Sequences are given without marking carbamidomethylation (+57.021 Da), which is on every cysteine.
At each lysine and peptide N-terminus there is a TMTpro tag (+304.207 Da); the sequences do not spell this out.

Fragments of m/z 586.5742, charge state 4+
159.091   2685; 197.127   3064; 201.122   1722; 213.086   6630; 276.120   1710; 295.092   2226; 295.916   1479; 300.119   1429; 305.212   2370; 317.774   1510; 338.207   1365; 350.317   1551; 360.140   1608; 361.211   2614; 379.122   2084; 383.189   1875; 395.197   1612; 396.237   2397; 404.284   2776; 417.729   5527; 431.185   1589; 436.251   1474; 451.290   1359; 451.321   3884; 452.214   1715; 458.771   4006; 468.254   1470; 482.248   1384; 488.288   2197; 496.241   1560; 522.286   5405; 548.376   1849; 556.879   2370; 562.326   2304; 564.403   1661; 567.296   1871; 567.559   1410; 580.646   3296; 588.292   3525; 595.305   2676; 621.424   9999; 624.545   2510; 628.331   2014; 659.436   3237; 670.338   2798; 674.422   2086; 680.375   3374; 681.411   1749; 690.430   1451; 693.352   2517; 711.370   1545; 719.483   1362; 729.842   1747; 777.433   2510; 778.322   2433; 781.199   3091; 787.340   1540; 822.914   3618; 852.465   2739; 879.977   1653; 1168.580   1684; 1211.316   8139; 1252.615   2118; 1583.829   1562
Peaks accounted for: 451.321 (y1); 564.403 (y2); 621.424 (y3); 436.251 (b1); 567.296 (b2); 680.375 (b3); 852.465 (b5); 879.977 (y14-H2O++); 305.212 (whole tag)
Top hit: MMLATEETSPDLVGIK, probability 0.90
Modifications: only the fixed ones
Molecular formula: C90[13C]14H177N19[15N]4O32S2
Calculated monoisotopic mass: 2342.2723 Da
Error: -1.9 ppm
Intensity explained: 18%
Protein match: Dystonin (DST, Q03001)
Location: 5237-5252
Observed mass: 2342.268 Da
Order not fixed by the main ion series: A4-T5, E6-V13

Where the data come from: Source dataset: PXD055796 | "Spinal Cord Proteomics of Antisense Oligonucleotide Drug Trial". Sample source (organism): Homo sapiens. Experimental condition: run type: fraction series; material: spinal cord tissue; extract: high-pH reversed-phase peptide fraction; fraction: 87. The peptides result from digestion with trypsin. The mass spectrometer used was Orbitrap Astral, with HCD as the fragmentation method.